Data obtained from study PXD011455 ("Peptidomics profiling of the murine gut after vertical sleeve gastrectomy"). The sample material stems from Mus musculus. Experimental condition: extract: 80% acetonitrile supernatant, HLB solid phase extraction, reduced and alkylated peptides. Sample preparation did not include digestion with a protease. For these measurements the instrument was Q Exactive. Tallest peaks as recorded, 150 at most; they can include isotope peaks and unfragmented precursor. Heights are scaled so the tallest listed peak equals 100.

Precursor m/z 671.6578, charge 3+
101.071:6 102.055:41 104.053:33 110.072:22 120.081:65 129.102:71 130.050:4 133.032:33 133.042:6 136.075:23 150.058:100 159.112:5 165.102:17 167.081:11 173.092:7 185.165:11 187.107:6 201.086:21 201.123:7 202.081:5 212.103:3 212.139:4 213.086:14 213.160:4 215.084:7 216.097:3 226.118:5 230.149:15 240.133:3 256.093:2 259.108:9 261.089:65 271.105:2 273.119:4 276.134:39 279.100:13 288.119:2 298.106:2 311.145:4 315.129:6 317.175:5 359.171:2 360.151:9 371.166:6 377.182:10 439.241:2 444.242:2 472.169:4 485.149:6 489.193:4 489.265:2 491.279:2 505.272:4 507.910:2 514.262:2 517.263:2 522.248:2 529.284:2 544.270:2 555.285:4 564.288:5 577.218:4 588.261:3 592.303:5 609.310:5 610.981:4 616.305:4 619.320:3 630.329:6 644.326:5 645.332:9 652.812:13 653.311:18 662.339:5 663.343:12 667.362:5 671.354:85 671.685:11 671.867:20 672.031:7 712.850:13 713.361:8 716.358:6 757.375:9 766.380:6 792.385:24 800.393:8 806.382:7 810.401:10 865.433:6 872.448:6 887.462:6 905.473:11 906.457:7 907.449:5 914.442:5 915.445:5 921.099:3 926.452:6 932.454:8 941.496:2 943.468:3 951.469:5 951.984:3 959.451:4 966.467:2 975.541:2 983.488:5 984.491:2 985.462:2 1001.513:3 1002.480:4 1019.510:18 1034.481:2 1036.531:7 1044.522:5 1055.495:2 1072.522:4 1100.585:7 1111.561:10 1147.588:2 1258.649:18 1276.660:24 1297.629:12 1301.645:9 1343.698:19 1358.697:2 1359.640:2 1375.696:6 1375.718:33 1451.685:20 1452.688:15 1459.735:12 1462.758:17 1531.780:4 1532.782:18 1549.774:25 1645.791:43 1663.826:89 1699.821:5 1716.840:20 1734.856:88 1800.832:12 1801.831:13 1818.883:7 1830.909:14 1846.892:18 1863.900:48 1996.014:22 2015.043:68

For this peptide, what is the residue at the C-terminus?
M (methionine).

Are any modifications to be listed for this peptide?
No, none to report.

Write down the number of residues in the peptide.
18 residues long.

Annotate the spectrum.
150.06 (y1 +M), 279.10 (y2 +E), 276.13 (b2 +FQ), 377.18 (b3 +T), 505.27 (b4 +K), 592.30 (b5 +S), 663.34 (b6 +A), 792.39 (b7 +E), 905.47 (b8 +L), 1019.51 (b9 +N), 1276.66 (b11 +KE), 1375.72 (b12 +V), 1462.76 (b13 +S), 1549.77 (b14 +S), 1663.83 (b15 +N), 1734.86 (b16 +A), 1863.90 (b17 +E), 932.45 (b17^2), 261.09 (y2-H2O), 259.11 (b2-NH3), 359.17 (b3-H2O), 360.15 (b3-NH3), 645.33 (b6-H2O), 887.46 (b8-H2O), 1001.51 (b9-H2O), 1002.48 (b9-NH3), 1258.65 (b11-H2O), 1358.70 (b12-NH3), 1531.78 (b14-H2O), 766.38 (b14-H2O^2), 1716.84 (b16-H2O), 1846.89 (b17-NH3), 159.11 (int. VS-CO), 173.09 (int. AE-CO), 187.11 (int. VS), 201.09 (int. AE), 202.08 (int. SN), 212.14 (int. TK-H2O), 230.15 (int. TK), 273.12 (int. SNA), 288.12 (int. SAE), 315.13 (int. NAE), 444.24 (int. KEVS), 101.07 (immonium Q), 102.06 (immonium E), 104.05 (immonium M), 120.08 (immonium F)

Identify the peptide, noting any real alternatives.
FQTKSAELNKEVSSNAEM, 0.99

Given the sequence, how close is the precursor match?
From the calculated m/z, 671.6580, an error of -0.2 ppm follows.

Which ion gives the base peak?
m/z 150.058 is due to y1, that is, the last residue (M), charge 1+.

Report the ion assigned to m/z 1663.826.
What appears at m/z 1663.826 is b15, namely the first 15 residues (FQTKSAELNKEVSSN), charge 1+.

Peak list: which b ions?
b2, b3, b4, b5, b6, b7, b8, b9, b11, b12, b13, b14, b15, b16 and b17.